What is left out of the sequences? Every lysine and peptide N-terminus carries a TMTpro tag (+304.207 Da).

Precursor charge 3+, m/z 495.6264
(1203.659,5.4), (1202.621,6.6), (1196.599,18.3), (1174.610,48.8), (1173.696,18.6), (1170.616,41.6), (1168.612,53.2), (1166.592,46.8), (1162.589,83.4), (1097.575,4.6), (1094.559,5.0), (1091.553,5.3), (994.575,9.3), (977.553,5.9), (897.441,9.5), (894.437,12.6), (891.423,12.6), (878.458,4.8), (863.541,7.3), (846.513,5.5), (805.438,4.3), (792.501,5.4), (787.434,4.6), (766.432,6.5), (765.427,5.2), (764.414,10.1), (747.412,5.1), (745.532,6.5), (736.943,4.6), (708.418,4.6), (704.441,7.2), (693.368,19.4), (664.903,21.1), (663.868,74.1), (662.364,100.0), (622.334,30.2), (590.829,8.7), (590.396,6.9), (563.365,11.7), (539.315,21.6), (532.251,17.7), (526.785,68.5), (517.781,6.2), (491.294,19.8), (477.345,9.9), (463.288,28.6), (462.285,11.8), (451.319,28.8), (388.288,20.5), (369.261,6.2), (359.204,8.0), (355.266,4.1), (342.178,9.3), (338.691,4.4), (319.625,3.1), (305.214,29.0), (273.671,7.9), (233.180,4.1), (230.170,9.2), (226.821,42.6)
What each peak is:
- cleaved tag, 305.214
- y1, 451.319
- b1, 491.294
- b6^2, 517.781
- y2-17, 590.396
- b2, 622.334
- b3, 693.368
- y3-17, 704.441
- b4, 764.414
- y4, 792.501
- y5-17, 846.513
- y5, 863.541
- b5, 878.458
- y6-17, 977.553
- y6, 994.575
Best hit: WMAANRK
Posterior probability: 99%
Modifications: only the fixed ones
Calculated monoisotopic mass: 1483.8579 Da
Error: -0.3 ppm
Explained intensity: 18%
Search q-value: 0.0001

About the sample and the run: Protease for the digest: trypsin. Tandem mass spectra were obtained on Orbitrap Fusion Lumos.